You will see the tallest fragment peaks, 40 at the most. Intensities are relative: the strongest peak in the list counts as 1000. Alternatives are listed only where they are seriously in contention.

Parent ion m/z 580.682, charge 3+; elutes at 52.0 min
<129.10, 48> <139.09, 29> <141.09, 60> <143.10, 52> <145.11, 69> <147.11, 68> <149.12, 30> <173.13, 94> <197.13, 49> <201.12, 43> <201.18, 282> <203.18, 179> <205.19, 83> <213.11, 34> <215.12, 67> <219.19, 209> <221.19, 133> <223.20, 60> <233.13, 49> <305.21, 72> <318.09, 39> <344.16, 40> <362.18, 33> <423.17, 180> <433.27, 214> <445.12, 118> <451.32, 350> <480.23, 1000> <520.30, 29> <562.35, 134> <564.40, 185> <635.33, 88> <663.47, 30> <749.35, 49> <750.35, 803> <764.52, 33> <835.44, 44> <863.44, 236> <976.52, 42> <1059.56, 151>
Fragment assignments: 451.32 -> y1 | 564.40 -> y2 | 663.47 -> y3 | 764.52 -> y4 | 433.27 -> b1 | 520.30 -> b2 | 635.33 -> b3 | 750.35 -> b4 | 863.44 -> b5 | 976.52 -> b6 | 1059.56 -> b7-H2O | 835.44 -> a5 | 318.09 -> int SDD | 305.21 -> tag ion
Suggested sequence: (itraq8)-QSDDILTVLK(itraq8)
Conf.: high, 99%
PTMs: an iTRAQ 8-plex tag on the N-terminus and an iTRAQ 8-plex tag on K10
Chemical formula: C63[13C]14H134N18[15N]2O24
Calculated mass: 1739.0290 Da
Stretches of unproven order: none

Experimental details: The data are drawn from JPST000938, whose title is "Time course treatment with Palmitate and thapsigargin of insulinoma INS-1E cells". The biological source of the sample is Rattus rattus. Sample conditions: material: INS-1E insulinoma cells; strain: INS-1E. Digestion: trypsin. Acquisition details: instrument LTQ Orbitrap Velos, fragmentation HCD.